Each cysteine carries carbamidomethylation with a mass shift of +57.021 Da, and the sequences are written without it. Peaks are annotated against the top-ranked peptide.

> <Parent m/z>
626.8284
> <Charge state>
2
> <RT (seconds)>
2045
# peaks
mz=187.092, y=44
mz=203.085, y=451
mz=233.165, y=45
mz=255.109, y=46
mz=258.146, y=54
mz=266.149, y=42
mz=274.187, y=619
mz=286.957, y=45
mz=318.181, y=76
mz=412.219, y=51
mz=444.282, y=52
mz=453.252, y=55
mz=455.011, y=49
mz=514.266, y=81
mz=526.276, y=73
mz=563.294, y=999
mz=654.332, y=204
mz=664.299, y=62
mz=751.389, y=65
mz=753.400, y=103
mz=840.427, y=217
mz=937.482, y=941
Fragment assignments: y2 +VR 274.187, y4 +HD 526.276, y5 +Q 654.332, y6 +V 753.400, y7 +S 840.427, y8 +P 937.482, b2 +MA 203.085, internal PSVQ 412.219
Sequence: MALPSVQHDVR
Conf.: 0.99
Molecular formula: C53H89N17O16S; Mass error: +2.3 ppm; Share of listed intensity explained: 61%; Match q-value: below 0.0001; Protein match: Paraflagellar rod protein (LMXM_07_0310, E9AL41); Protein's organism: Leishmania mexicana; Stretches of unproven order: M1-A2, H8-D9, V10-R11

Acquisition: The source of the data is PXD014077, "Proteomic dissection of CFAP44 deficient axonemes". Sample from Leishmania mexicana MHOM/GT/2001/U1103. Sample conditions: strain: MHOM/GT/2001/U1103 Cas9 T7; material: flagellar skeletons (axonemes) of promastigotes; genotype: parental (Cas9 T7); extract: detergent- and salt-insoluble flagellar skeleton fraction. The proteins were cleaved with trypsin. Mass spectrometer: Q Exactive. Fragmentation method: HCD.